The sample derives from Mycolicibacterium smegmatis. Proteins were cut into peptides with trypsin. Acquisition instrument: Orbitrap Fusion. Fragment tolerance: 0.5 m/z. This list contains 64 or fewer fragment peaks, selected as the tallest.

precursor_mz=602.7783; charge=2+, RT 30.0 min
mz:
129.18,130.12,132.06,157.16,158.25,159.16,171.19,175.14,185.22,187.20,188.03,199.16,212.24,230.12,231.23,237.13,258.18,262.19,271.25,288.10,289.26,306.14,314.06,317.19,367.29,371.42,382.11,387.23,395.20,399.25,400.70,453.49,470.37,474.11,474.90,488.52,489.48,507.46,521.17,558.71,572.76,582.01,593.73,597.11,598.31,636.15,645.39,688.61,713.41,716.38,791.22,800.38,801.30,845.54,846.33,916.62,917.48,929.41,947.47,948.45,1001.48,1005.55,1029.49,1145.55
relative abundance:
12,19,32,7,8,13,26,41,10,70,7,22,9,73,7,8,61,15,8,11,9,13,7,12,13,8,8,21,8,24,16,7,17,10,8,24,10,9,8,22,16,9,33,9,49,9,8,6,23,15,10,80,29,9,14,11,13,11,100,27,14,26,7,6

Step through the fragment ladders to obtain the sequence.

Since the precursor at m/z 602.7783 has charge 2+, its neutral mass is 1203.542 Da.

With water plus a proton (19.018) as the starting point, the y ladder from the C-terminus reads:
y1 175.14: +156.12 = R
y2 262.19: +87.05 = S
y3 399.25: +137.06 = H
y4 470.37: +71.12 = A
y5 598.31: +127.94 = K/Q
y6 713.41: +115.10 = D
y7 800.38: +86.97 = S
y8 947.47: +147.09 = F
Gap between the last y ion and the whole peptide (MH+): 257.08 = possibly A + W, or C(+57.02) + P, or E + K/Q, or R + T

These steps get as far as [257.08]FSD(K/Q)AHSR, leaving the gaps open.

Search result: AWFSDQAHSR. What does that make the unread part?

AW weighs 257.116, for the gap of 257.08.
Calculated mass 1203.542 Da; observed 1203.542 Da.

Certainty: 99%
Marked peaks: 157.16 (y1-H2O) | 159.16 (imm. W) | 175.14 (y1) | 230.12 (a2) | 258.18 (b2) | 262.19 (y2) | 382.11 (y3-NH3) | 387.23 (b3-H2O) | 399.25 (y3) | 400.70 (y7++) | 470.37 (y4) | 593.73 (prec-H2O++) | 598.31 (y5) | 713.41 (y6) | 800.38 (y7) | 801.30 (y7 iso1) | 929.41 (y8-H2O) | 947.47 (y8) | 948.45 (y8 iso1)